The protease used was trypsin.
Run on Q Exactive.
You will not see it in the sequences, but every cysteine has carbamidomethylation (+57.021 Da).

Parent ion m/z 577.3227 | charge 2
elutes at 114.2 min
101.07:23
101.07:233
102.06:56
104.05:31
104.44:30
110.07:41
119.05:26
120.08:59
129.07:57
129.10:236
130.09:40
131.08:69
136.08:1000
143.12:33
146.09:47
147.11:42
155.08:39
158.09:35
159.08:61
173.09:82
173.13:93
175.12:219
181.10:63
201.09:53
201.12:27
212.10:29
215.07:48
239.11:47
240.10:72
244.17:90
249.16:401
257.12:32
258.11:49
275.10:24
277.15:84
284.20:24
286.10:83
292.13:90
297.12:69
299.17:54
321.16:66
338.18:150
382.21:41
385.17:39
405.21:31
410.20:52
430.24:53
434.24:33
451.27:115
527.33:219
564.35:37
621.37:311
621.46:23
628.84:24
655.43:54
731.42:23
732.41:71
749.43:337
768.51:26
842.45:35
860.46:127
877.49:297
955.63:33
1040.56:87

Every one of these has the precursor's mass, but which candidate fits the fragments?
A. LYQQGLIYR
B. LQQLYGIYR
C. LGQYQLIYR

A. A count of matched b and y ions gives 10 for A, 4 for B and 6 for C.

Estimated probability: 0.99
Fragment annotation:
  175.12 y(1)
  338.18 y(2)
  451.27 y(3)
  564.35 y(4)
  621.37 y(5)
  749.43 y(6)
  877.49 y(7)
  1040.56 y(8)
  277.15 b(2)
  405.21 b(3)
  158.09 y(1)-NH3
  321.16 y(2)-NH3
  434.24 y(3)-NH3
  732.41 y(6)-NH3
  860.46 y(7)-NH3
  249.16 a(2)
  257.12 internal QQ
  284.20 internal GLI
  292.13 internal YQ
  299.17 internal QGL
  101.07 imm(Q)
  136.08 imm(Y)